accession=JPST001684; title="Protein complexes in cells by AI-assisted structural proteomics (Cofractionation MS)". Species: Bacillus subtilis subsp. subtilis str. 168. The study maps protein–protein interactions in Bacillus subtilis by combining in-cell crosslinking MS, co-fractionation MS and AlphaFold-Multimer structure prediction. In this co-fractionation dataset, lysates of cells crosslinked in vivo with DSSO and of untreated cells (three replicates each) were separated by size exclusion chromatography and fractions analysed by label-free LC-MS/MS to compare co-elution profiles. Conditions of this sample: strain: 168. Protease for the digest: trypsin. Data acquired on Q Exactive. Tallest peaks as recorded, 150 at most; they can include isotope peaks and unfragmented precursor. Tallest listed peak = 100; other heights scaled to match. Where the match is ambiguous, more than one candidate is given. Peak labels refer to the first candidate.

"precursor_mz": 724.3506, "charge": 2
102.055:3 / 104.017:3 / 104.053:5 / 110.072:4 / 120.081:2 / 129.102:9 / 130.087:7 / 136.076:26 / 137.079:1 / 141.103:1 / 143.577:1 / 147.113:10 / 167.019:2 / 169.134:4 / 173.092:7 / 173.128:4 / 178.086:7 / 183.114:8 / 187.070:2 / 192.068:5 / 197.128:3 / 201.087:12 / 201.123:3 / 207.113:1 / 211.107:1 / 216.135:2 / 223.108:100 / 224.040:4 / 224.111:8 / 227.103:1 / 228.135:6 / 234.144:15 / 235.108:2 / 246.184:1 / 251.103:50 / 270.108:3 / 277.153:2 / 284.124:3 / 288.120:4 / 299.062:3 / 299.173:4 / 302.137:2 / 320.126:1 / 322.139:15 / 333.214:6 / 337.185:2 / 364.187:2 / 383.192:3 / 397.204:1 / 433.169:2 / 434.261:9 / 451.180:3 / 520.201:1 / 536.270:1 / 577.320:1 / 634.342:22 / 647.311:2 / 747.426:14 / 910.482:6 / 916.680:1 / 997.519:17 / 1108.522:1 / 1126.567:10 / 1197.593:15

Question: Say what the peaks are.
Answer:
223.108,a2
251.103,b2
136.076,Y immonium
634.342,y6
997.519,y9
234.144,y2
322.139,b3
1197.593,y11
747.426,y7
201.087,internal AE
147.113,y1
1126.567,y10
434.261,y4
129.102,y1-H2O
183.114,internal TV-H2O
224.111,a2 isotope
130.087,y1-NH3
173.092,internal AE-CO
333.214,y3
910.482,y8
288.120,internal AES
173.128,internal TV-CO
284.124,internal GE[Methyl]T-H2O
201.123,internal TV
451.180,b4
270.108,internal AES-H2O
102.055,E immonium
216.135,y2-H2O
235.108,internal YA
433.169,b4-H2O
277.153,internal YL
364.187,internal SYL
302.137,internal GE[Methyl]T
577.320,y5
207.113,internal YA-CO
520.201,b5-H2O
137.079,Y immonium isotope

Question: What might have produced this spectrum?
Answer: SYAESYLGE[Methyl]TVSK (prob. 90%)

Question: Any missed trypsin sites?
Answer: None.

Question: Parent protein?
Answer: Chaperone protein DnaK (dnaK, P17820), residues 99 to 111.

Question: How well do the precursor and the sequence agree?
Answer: Using the theoretical m/z of 724.3512, one obtains an error of -0.8 ppm.